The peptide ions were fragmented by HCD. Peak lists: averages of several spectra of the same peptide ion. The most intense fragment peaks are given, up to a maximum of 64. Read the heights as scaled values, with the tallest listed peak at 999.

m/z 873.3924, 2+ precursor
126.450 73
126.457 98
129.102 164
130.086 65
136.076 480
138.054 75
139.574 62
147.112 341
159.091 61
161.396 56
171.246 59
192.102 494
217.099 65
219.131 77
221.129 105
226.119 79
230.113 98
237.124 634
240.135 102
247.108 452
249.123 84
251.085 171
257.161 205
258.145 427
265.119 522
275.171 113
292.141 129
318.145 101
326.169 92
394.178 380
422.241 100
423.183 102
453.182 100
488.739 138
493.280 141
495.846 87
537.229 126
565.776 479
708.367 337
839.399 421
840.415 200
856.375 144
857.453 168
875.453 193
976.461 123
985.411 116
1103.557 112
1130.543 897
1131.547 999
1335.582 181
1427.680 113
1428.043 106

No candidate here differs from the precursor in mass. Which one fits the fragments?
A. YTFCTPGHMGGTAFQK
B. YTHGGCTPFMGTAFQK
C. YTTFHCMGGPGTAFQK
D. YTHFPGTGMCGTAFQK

The answer is YTFCTPGHMGGTAFQK, option A. For the b and y ions, the match counts are 11 for A, 5 for B, 5 for C and 5 for D.

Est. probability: 99%
Fragment annotation:
y1 147.112
y2 275.171
y3 422.241
y4 493.280
y7 708.367
y8 839.399
y9 976.461
y9 2+ 488.739
y11 1130.543
y11 2+ 565.776
b2 265.119
y1-H2O 129.102
y1-NH3 130.086
y2-H2O 257.161
y2-NH3 258.145
b2-H2O 247.108
b3-H2O 394.178
a2 237.124
TF-CO internal 221.129
GTA internal 230.113
TF internal 249.123
FC internal 251.085
PGH internal 292.141
PGHM internal 423.183
TFCT internal 453.182
PGHMGG internal 537.229
imm(Y) 136.076
y8 isotope 840.415
y11 isotope 1131.547